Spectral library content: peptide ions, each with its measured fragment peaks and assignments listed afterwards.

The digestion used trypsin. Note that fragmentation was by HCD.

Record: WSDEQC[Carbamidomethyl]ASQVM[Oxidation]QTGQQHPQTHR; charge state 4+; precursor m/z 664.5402
(152.056;1000)
(159.091;99) imm. W
(175.118;71) y1+
(216.098;33)
(240.098;24)
(248.078;34)
(322.662;25)
(330.059;346)
(346.055;35)
(348.069;31)
(358.139;25)
(393.655;33)
(439.161;25)
(488.896;41) y12+++
(489.230;49) y12+++ iso1
(521.920;56) y13+++
(524.059;24)
(544.770;68) y9++
(564.606;31) y14+++
(583.270;50)
(593.616;31) y15+++
(593.949;60) y15+++ iso1
(595.293;100) y10++
(596.239;37)
(612.879;32)
(613.082;35)
(617.630;32)
(623.533;26)
(623.783;67)
(624.033;80)
(629.113;28)
(634.974;48)
(637.015;26)
(638.335;173) y5+
(646.245;30) b5+
(648.539;26) prec-CH4SO++++
(648.792;34) prec-CH4SO++++ iso1
(650.318;38) y11-H2O++
(650.815;43) y11-NH3++
(659.322;85) y11++
(660.036;46) prec-H2O++++
(660.338;153)
(660.546;58)
(660.700;52)
(660.828;100)
(670.639;42) y17+++
(688.991;28)
(700.843;34) y12-CH4SO++
(732.840;206) y12++
(750.876;30)
(765.851;33)
(775.395;41) y6+
(777.022;25)
(777.360;47)
(782.374;111) y13++
(786.143;39)
(786.393;27)
(806.279;28) b6+
(849.021;35)
(877.315;32) b7+
(889.919;43) y15++
(984.077;43)
(1088.533;32) y9+
(1092.407;40) b9+
Conf.: 99%

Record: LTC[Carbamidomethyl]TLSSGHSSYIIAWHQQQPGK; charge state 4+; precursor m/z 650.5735
(152.107;69)
(159.091;99) imm. W
(167.055;39)
(169.133;40)
(171.076;40)
(186.123;26) y2-H2O+
(187.144;317) a2+
(195.088;28)
(197.128;39) b2-H2O+
(204.134;73) y2+
(215.139;258) b2+
(221.084;128)
(225.042;121)
(227.316;44)
(234.091;75)
(239.094;141)
(244.075;48)
(262.085;100)
(272.123;26)
(281.051;30)
(285.009;82)
(295.103;35)
(299.061;76)
(301.186;239) y3+
(341.017;169)
(355.069;380)
(357.159;93) b3-H2O+
(359.028;653)
(375.169;25) b3+
(411.714;60) y7++
(418.994;33)
(429.088;1000)
(522.241;30) HQQQ internal
(540.269;38) y9++
(592.787;37)
(596.811;45) y10++
(597.038;48) y21++++
(597.289;100) y21++++ iso1
(597.543;74) y21++++ iso2
(622.554;77)
(622.801;59)
(642.319;54)
(646.070;127) prec-H2O++++
(646.320;160) prec-NH3++++
(646.571;204) prec-NH3++++ iso1
(652.306;30)
(668.329;34) y6-NH3+
(670.996;108) y18+++
(685.360;38) y6+
(708.690;84) y19+++
(742.373;137) y20+++
(790.046;41)
(790.708;30)
(795.717;351) y21+++
(819.361;39)
(822.419;109) y7+
(829.400;136) y22+++
(932.437;33)
(962.479;30) y17++
(1005.987;30) y18++
(1006.495;59) y18++ iso1
(1043.481;30)
(1062.533;31) y19++
(1079.533;89) y9+
Conf.: 99%

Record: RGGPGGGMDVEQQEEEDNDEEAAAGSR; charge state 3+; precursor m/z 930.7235
(152.056;203)
(159.112;93)
(167.033;127)
(168.065;472)
(175.119;88) y1+
(179.033;60)
(186.076;297)
(187.108;52)
(197.044;113)
(204.086;1000)
(216.087;64)
(232.082;68)
(240.098;60)
(241.081;75)
(256.081;58)
(259.092;53)
(274.091;593)
(292.102;176)
(319.172;128) y3+
(345.182;128)
(366.139;463)
(390.209;114) y4+
(461.246;89) y5+
(532.284;90) y6+
(592.304;43)
(635.785;36)
(657.230;48)
(661.327;52) y7+
(689.356;202)
(699.807;47) b14++
(764.327;43) b15++
(785.334;240) b9+
(790.369;69) y8+
(829.921;156)
(884.402;129) b10+
(905.394;51) y9+
(924.721;62) prec-H2O+++
(933.423;41)
(985.450;48) a11+
(986.446;52) a11+ iso1
(1013.443;151) b11+
(1019.435;66) y10+
(1027.402;67)
(1030.554;61)
(1066.967;64)
(1113.502;48) a12+
(1134.464;88) y11+
(1141.500;86) b12+
(1144.515;39)
(1168.507;44)
(1180.870;36)
(1200.969;40) b23++
(1233.631;48)
(1234.880;52)
(1236.496;51) b24++
(1263.505;72) y12+
(1269.568;51) b13+
(1297.637;63)
(1392.545;65) y13+
(1405.152;37)
(1443.701;41)
(1521.589;54) y14+
(1658.829;105)
(1668.759;36)
Conf.: 99%